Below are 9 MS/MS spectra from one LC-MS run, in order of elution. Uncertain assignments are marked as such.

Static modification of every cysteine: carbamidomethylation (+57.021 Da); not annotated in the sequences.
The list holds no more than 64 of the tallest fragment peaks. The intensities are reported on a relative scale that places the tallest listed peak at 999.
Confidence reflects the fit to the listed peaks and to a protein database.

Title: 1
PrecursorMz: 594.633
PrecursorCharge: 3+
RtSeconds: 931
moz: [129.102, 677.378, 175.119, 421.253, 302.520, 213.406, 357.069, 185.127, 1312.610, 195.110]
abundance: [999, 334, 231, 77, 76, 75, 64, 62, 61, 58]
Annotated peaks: {"y1+": 175.12, "y3+": 421.25, "y6+": 677.38}
What it could be: {"KTLQDEM(ox)DKGAQVFR": 0.60}

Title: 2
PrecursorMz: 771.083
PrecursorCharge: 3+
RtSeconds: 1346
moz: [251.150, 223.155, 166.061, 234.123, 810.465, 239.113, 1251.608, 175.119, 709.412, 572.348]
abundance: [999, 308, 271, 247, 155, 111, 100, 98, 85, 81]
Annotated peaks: {"y1+": 175.12, "a2+": 223.16, "internal HT": 239.11, "b2+": 251.15, "y5+": 572.35, "y6+": 709.41, "y7+": 810.47, "b11+": 1251.61}
What it could be: {"LHTVTLREDGELHTHQGVLR": 0.90}
Modifications: none; Chemical formula: C99H163N33O31

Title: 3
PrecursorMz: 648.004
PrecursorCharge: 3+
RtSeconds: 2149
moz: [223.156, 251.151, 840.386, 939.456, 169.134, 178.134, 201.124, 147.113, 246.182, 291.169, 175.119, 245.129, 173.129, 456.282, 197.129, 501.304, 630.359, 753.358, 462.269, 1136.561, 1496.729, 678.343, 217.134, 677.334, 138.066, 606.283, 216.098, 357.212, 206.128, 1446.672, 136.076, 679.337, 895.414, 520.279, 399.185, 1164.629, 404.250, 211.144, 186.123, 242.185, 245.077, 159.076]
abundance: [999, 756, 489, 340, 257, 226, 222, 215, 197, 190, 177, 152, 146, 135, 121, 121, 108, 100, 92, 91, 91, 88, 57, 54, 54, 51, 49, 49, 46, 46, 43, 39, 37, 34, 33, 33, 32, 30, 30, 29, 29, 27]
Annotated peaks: {"imm Y": 136.08, "y1+": 147.11, "internal PV-CO": 169.13, "y3++": 173.13, "internal PV": 197.13, "internal TV": 201.12, "internal LP": 211.14, "a2+": 223.16, "internal DE": 245.08, "y2+": 246.18, "b2+": 251.15, "internal PVSD": 399.19, "y10+": 1164.63, "b13+": 1496.73}
What it could be: {"HLPVSDEYNGDRLTVVK": 0.90}
Modifications: none; Chemical formula: C85H136N24O28

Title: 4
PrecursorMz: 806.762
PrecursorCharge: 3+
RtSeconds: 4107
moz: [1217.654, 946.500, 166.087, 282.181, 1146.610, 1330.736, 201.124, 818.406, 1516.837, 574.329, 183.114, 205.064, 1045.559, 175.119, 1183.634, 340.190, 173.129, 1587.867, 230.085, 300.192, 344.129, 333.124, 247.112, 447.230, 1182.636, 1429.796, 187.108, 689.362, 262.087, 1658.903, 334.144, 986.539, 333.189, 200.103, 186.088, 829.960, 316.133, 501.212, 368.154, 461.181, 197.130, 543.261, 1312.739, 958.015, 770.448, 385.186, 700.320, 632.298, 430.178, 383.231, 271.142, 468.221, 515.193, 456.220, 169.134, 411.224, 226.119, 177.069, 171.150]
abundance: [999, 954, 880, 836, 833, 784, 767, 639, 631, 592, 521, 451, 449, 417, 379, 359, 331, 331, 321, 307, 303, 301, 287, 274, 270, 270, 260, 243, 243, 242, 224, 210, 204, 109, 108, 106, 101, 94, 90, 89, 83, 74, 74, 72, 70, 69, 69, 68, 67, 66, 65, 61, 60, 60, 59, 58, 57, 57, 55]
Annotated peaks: {"a2+": 173.13, "y1+": 175.12, "internal M(ox)G-CO": 177.07, "b2-H2O+": 183.11, "internal GGA": 186.09, "internal SV": 187.11, "internal AQ": 200.10, "b2+": 201.12, "internal M(ox)G": 205.06, "internal VM(ox)": 247.11, "internal M(ox)GG": 262.09, "internal AQA": 271.14, "b3-H2O+": 282.18, "b3+": 300.19, "internal SVM(ox)-H2O": 316.13, "internal M(ox)GGA": 333.12, "y3+": 333.19, "internal SVM(ox)": 334.14, "b4-CH4SO+": 383.23, "b4+": 447.23, "b6-H2O+": 543.26, "y5+": 574.33, "b7+": 632.30, "y6+": 689.36, "y7+": 818.41, "y16++": 829.96, "y8+": 946.50, "y19++": 958.02, "y20++": 986.54, "y9+": 1045.56, "y10+": 1146.61, "b13-H2O+": 1183.63, "y11+": 1217.65, "y12-H2O+": 1312.74, "y12+": 1330.74, "y13+": 1429.80, "y14+": 1516.84, "y15+": 1587.87, "y16+": 1658.90}
What it could be: {"ISVM(ox)GGAQAASVLATVKEDQLSAR": 0.99}
Modifications: oxidation on M4; Chemical formula: C101H176N30O36S

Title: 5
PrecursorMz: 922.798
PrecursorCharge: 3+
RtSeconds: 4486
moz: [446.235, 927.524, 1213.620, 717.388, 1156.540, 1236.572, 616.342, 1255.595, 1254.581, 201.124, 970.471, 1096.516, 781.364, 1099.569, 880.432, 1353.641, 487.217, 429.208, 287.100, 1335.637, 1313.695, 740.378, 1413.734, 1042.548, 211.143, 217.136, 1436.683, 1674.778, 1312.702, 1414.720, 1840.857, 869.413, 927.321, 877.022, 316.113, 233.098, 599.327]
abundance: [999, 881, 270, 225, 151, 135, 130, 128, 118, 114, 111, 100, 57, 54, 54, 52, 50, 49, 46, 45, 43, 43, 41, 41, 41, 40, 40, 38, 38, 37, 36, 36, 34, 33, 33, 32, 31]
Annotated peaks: {"internal VT": 201.12, "internal PI": 211.14, "a2+": 217.14, "internal NGD": 287.10, "y4-NH3+": 429.21, "y4+": 446.24, "y6+": 616.34, "y7+": 717.39, "b7+": 781.36, "b8+": 880.43, "y9+": 927.52, "y10+": 1042.55, "b10+": 1096.52, "y11+": 1099.57, "y12+": 1213.62, "b12-H2O+": 1236.57, "b12+": 1254.58, "b12+ 13C": 1255.60, "y13+": 1312.70, "y13+ 13C": 1313.70, "b13-H2O+": 1335.64, "b13+": 1353.64, "y14+": 1413.73, "b14-H2O+": 1436.68}
What it could be: {"MLNGLHDVTDGTVTVNGDPITGIPSSR": 0.99}
Modifications: none; Chemical formula: C116H192N34O42S

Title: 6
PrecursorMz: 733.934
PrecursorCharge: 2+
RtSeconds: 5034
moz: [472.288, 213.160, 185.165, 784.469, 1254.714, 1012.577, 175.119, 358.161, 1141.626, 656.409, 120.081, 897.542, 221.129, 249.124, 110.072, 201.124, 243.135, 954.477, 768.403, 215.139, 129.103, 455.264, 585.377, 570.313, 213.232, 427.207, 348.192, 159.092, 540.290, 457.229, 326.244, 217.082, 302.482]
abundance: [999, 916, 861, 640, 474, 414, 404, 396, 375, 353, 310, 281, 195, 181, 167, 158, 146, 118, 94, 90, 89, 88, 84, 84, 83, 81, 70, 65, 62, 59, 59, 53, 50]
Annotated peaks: {"y1+": 175.12, "a2+": 185.17, "internal SI": 201.12, "b2+": 213.16, "internal LE-CO": 215.14, "internal LE": 243.14, "b3+": 326.24, "internal LED": 358.16, "y4-NH3+": 455.26, "internal VLED": 457.23, "y4+": 472.29, "b5+": 570.31, "y5+": 585.38, "y6+": 656.41, "y7+": 784.47, "y9+": 1012.58, "y10+": 1141.63, "y11+": 1254.71}
What it could be: {"IVLEDIQAIPSIR": 0.99}
Modifications: none; Chemical formula: C66H115N17O20

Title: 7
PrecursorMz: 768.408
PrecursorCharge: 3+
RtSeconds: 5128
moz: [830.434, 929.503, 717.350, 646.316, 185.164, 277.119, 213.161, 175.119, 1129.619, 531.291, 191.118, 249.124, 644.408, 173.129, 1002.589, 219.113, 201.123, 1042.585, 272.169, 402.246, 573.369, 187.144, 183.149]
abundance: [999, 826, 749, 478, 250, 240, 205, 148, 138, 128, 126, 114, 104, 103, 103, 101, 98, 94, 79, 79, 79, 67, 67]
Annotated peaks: {"internal SI-CO": 173.13, "y1+": 175.12, "internal IV-CO": 185.16, "internal FA-CO": 191.12, "internal SI": 201.12, "internal IV": 213.16, "internal FA": 219.11, "a2+": 249.12, "b2+": 277.12, "y3+": 402.25, "y4+": 531.29, "y5+": 646.32, "y6+": 717.35, "y7+": 830.43, "y8+": 929.50, "y9+": 1042.59, "y10+": 1129.62}
What it could be: {"FEFHKGPIFASIVLADEINR": 0.99}
Modifications: none; Chemical formula: C108H163N27O29

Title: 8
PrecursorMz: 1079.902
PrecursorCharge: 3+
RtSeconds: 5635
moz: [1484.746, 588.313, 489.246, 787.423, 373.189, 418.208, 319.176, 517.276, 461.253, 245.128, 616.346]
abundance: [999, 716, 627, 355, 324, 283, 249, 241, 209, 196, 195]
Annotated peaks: {"b5+": 418.21, "a6+": 461.25, "b6+": 489.25, "b7+": 588.31, "y7+": 787.42, "y14+": 1484.75}
What it could be: {"AAGFAAVVSGAGPSVLVLADGPGSRQDAVELAER": 0.60}

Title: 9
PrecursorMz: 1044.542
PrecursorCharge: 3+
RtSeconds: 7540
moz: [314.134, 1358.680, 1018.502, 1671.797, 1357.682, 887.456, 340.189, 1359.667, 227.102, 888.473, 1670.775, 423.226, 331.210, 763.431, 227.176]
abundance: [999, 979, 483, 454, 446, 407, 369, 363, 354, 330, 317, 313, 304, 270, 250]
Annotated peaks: {"b2+": 227.18, "internal PDT": 314.13, "y3+": 331.21, "internal PEI": 340.19, "internal PPEV": 423.23, "y8+": 887.46, "y9+": 1018.50, "y12+": 1357.68}
What it could be: {"LLPPEVQLVLCAGAPDTPEIMAEVQEGVR": 0.60}

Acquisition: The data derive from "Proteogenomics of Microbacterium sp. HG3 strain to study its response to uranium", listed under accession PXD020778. The sample derives from Microbacterium sp. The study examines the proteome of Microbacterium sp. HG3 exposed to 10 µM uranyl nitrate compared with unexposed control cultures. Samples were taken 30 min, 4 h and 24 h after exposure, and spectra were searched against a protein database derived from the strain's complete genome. The sample: strain: HG3. Proteins were cut into peptides with trypsin. The mass spectrometer was Q Exactive HF.